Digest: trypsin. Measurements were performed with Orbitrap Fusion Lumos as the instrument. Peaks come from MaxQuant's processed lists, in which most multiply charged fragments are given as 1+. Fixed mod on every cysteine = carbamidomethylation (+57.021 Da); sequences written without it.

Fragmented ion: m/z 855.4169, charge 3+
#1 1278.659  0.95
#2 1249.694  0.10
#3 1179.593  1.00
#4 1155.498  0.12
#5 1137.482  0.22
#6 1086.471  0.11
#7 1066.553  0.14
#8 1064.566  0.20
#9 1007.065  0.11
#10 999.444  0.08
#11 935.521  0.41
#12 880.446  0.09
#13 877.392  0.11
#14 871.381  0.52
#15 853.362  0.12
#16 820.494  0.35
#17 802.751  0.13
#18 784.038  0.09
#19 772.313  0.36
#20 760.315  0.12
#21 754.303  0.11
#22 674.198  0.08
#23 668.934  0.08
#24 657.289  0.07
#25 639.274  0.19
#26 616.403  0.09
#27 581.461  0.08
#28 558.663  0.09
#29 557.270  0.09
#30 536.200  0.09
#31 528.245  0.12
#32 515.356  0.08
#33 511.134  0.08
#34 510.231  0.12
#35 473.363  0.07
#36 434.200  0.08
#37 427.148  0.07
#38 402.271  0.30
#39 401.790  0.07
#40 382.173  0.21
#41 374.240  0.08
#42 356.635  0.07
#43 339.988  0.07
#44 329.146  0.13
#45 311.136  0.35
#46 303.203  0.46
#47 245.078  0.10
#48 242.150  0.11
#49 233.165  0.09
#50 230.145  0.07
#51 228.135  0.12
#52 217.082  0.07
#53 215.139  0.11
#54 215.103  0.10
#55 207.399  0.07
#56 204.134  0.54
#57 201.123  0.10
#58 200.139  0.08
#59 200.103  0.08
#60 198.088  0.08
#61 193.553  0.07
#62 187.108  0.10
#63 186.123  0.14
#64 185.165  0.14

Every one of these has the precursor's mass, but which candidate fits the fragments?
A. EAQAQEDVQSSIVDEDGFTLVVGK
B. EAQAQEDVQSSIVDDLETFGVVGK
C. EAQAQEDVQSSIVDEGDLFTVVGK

Option A, EAQAQEDVQSSIVDEDGFTLVVGK. Matched b and y ions by option: 17 for A, 13 for B and 14 for C.

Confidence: 99%
Peaks accounted for: 204.13 (y2 +GK), 303.20 (y3 +V), 402.27 (y4 +V), 515.36 (y5 +L), 616.40 (y6 +T), 820.49 (y8 +GF), 935.52 (y9 +D), 1064.57 (y10 +E), 1179.59 (y11 +D), 1278.66 (y12 +V), 329.15 (b3 +EAQ), 528.25 (b5 +AQ), 657.29 (b6 +E), 772.31 (b7 +D), 871.38 (b8 +V), 999.44 (b9 +Q), 1086.47 (b10 +S), 186.12 (y2-H2O), 187.11 (y2-NH3), 311.14 (b3-H2O), 382.17 (b4-H2O), 510.23 (b5-H2O), 639.27 (b6-H2O), 754.30 (b7-H2O), 1155.50 (b11-H2O), 200.10 (int AQ), 200.14 (int VQ-CO), 201.12 (int SI), 215.10 (int DV), 215.14 (int TL), 217.08 (int ED-CO), 228.14 (int VQ), 245.08 (int ED)